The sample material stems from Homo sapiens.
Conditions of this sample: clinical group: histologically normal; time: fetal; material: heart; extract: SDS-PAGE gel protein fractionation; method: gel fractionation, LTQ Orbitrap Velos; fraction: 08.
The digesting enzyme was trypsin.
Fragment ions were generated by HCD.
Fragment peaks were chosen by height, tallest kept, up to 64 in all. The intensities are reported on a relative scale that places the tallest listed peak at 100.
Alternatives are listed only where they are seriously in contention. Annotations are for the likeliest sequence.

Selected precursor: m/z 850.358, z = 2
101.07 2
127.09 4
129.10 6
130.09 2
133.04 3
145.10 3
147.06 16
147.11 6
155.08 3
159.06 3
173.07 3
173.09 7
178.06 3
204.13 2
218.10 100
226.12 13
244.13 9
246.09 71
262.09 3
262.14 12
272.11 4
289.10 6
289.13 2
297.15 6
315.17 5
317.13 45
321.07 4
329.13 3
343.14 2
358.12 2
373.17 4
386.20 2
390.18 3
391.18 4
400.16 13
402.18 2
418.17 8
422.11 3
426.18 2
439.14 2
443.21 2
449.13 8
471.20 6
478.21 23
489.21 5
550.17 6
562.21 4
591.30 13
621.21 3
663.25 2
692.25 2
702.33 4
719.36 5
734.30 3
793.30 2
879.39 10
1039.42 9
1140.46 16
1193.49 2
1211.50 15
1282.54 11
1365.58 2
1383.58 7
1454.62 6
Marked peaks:
| m/z | ion |
|---|---|
| 218.10 | a2 |
| 246.09 | b2 |
| 317.13 | b3 |
| 478.21 | y4 |
| 147.06 | a1 |
| 1140.46 | y9 |
| 1211.50 | y10 |
| 400.16 | b4-H2O |
| 591.30 | y5 |
| 262.14 | y2 |
| 1282.54 | y11 |
| 879.39 | y7 |
| 1039.42 | y8 |
| 244.13 | y2-H2O |
| 418.17 | b4 |
| 449.13 | internal C[+57.0215]C[+57.0215]Q |
| 173.09 | internal AT |
| 1383.58 | y12 |
| 289.10 | internal C[+57.0215]Q |
| 550.17 | internal TC[+57.0215]C[+57.0215]Q |
| 1454.62 | y13 |
| 129.10 | y1-H2O |
| 471.20 | b5-H2O |
| 147.11 | y1 |
| 315.17 | internal AATA |
| 719.36 | y6 |
| 489.21 | b5 |
| 562.21 | internal C[+57.0215]C[+57.0215]QL |
| 373.17 | y3-H2O |
| 321.07 | internal C[+57.0215]C[+57.0215] |
| 702.33 | y6-NH3 |
| 391.18 | y3 |
| 390.18 | a4 |
| 155.08 | internal AT-H2O |
| 145.10 | internal AT-CO |
| 262.09 | internal TC[+57.0215] |
| 133.04 | imm C(cam) |
| 422.11 | internal TC[+57.0215]C[+57.0215] |
| 402.18 | internal C[+57.0215]QL |
| 1365.58 | y12-H2O |
| 130.09 | y1-NH3 |
| 1193.49 | y10-H2O |
| 289.13 | a3 |
| 101.07 | imm Q |
Interpretation: [+43.0058]-MAATAATC[+57.0215]C[+57.0215]QLSEDK
Match confidence: 99%
Next best: n/a
Mods: carbamylation on the N-terminus, carbamidomethylation on C8 and carbamidomethylation on C9 | Monoisotopic mass: 1698.7011 Da | Share of listed intensity explained: 88% | From protein: Alpha-fetoprotein (AFP, P02771) | Position in protein: 454-468 | Protein's organism: Homo sapiens | Measured neutral mass: 1698.701 Da | Stretches of unproven order: M1-A2